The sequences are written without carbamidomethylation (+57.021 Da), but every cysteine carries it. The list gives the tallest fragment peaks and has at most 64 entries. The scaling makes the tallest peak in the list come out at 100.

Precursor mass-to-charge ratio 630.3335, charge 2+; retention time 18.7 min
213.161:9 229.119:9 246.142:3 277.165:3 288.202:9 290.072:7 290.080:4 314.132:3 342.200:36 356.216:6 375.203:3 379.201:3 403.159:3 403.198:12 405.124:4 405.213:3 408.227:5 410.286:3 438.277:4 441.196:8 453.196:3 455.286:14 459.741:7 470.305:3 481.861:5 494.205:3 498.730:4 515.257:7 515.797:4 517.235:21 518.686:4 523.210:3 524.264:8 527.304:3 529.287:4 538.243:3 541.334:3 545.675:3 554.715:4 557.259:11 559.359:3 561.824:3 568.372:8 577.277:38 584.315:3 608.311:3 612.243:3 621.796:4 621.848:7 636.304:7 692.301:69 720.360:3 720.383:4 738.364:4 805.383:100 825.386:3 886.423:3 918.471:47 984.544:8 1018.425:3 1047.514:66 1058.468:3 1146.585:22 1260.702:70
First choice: LVEILDCEIR (99%)
Mods: only the fixed ones
Chemical formula: C54H94N14O18S
Monoisotopic mass: 1258.6591 Da
Precursor error: -5.3 ppm
Bonds covered: 7 of 9
Taxon: Saccharomyces cerevisiae
Explained peaks:
m/z 288.202: y2+
m/z 577.277: y4+
m/z 692.301: y5+
m/z 805.383: y6+
m/z 403.198: y6++
m/z 918.471: y7+
m/z 459.741: y7++
m/z 1047.514: y8+
m/z 524.264: y8++
m/z 1146.585: y9+
m/z 213.161: b2+
m/z 342.200: b3+
m/z 455.286: b4+
m/z 568.372: b5+
m/z 515.257: y8-H2O++
m/z 229.119: VE internal
m/z 290.080: CE internal
m/z 356.216: EIL internal

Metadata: Taxonomy: Saccharomyces cerevisiae. The sample: strain: BY4741; material: isolated vacuoles; genotype: vps35 deletion; time: stationary phase. The peptides result from digestion with trypsin. Mass spectrometer used: timsTOF Pro.